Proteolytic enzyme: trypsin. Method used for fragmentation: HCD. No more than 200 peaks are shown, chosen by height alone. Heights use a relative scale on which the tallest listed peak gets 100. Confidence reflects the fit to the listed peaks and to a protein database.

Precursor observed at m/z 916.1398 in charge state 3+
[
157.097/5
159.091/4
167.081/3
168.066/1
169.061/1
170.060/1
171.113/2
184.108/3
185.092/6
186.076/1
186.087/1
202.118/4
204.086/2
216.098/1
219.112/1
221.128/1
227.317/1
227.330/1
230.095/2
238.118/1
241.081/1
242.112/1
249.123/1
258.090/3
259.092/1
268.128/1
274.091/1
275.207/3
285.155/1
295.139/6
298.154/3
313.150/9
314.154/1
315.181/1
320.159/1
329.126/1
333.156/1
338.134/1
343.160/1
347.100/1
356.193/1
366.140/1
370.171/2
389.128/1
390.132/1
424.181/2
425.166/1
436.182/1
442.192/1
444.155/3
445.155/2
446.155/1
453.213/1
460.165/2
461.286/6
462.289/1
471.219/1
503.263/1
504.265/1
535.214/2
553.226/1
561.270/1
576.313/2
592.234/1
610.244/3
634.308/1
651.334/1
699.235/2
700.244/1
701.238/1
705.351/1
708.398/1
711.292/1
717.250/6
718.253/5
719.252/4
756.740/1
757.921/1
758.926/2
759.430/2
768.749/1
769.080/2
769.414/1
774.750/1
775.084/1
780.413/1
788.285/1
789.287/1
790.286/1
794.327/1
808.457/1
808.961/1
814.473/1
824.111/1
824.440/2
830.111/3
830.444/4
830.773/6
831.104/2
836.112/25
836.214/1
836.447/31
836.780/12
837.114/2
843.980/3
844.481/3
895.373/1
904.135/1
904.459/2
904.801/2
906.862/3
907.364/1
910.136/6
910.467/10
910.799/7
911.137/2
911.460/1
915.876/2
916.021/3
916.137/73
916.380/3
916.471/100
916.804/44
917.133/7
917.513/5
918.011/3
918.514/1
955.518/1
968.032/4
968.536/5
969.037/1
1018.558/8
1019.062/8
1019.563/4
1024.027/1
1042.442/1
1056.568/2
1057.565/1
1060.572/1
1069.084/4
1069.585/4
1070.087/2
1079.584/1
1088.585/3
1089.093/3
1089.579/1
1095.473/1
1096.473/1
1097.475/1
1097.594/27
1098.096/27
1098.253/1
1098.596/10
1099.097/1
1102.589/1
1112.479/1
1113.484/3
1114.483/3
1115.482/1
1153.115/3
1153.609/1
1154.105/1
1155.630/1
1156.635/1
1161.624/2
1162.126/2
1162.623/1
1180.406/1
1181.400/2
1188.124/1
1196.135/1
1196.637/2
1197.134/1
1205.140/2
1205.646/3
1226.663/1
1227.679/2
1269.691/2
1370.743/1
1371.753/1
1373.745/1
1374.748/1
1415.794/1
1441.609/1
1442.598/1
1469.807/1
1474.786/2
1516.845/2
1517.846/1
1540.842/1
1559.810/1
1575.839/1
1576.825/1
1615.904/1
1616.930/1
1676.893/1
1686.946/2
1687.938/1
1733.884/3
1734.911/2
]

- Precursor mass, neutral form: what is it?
  In daltons, 2745.398, from (m/z − 1.00728) × 3.

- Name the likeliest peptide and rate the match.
    [Gln->pyro-Glu]-QEPSQGTTTFAVTSILRVAAEDWKK (0.99)

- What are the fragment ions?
  157.097 = internal PS-CO, 159.091 = imm W, 167.081 = internal PS-H2O, 171.113 = internal AV, 185.092 = internal PS, 186.087 = internal QG, 216.098 = internal SQ, 219.112 = internal FA, 221.128 = internal TF-CO, 241.081 = b2, 249.123 = internal TF, 275.207 = y2, 295.139 = internal PSQ-H2O, 313.150 = internal PSQ, 314.154 = internal PSQ isotope, 315.181 = internal WK, 320.159 = internal TFA, 338.134 = b3, 370.171 = internal PSQG, 425.166 = b4, 442.192 = internal EPSQ, 461.286 = y3, 462.289 = y3 isotope, 471.219 = internal PSQGT, 535.214 = b5-H2O, 553.226 = b5, 576.313 = y4, 592.234 = b6-H2O, 610.244 = b6, 705.351 = y5, 708.398 = y12 2+, 711.292 = b7, 758.926 = y13 2+, 759.430 = y13 2+ isotope, 794.327 = b8-H2O, 808.457 = y14 2+, 808.961 = y14 2+ isotope, 836.112 = y23 3+, 836.447 = y23 3+ isotope, 836.780 = y23 3+ 2nd isotope, 837.114 = y23 3+ 3rd isotope, 843.980 = y15 2+, 844.481 = y15 2+ isotope, 895.373 = b9-H2O, 910.136 = precursor-H2O 3+, 910.467 = precursor-H2O 3+ isotope, 910.799 = precursor-H2O 3+ 2nd isotope, 911.137 = precursor-H2O 3+ 3rd isotope, 916.137 = precursor 3+, 916.471 = precursor 3+ isotope, 916.804 = precursor 3+ 2nd isotope, 917.133 = precursor 3+ 3rd isotope, 968.032 = y17 2+, 968.536 = y17 2+ isotope, 969.037 = y17 2+ 2nd isotope, 1018.558 = y18 2+, 1019.062 = y18 2+ isotope, 1019.563 = y18 2+ 2nd isotope, 1042.442 = b10-H2O, 1060.572 = y19-NH3 2+, 1069.084 = y19 2+, 1069.585 = y19 2+ isotope, 1070.087 = y19 2+ 2nd isotope, 1088.585 = y20-H2O 2+, 1089.093 = y20-H2O 2+ isotope, 1097.594 = y20 2+, 1098.096 = y20 2+ isotope, 1098.596 = y20 2+ 2nd isotope, 1099.097 = y20 2+ 3rd isotope, 1102.589 = y9, 1113.484 = b11-H2O, 1114.483 = b11-H2O isotope, 1115.482 = b11-H2O 2nd isotope, 1153.115 = y21-NH3 2+, 1153.609 = y21-NH3 2+ isotope, 1154.105 = y21-NH3 2+ 2nd isotope, 1161.624 = y21 2+, 1162.126 = y21 2+ isotope, 1162.623 = y21 2+ 2nd isotope, 1196.135 = y22-H2O 2+, 1196.637 = y22-NH3 2+, 1197.134 = y22-NH3 2+ isotope, 1205.140 = y22 2+, 1205.646 = y22 2+ isotope, 1415.794 = y12, 1516.845 = y13, 1517.846 = y13 isotope, 1615.904 = y14, 1686.946 = y15, 1687.938 = y15 isotope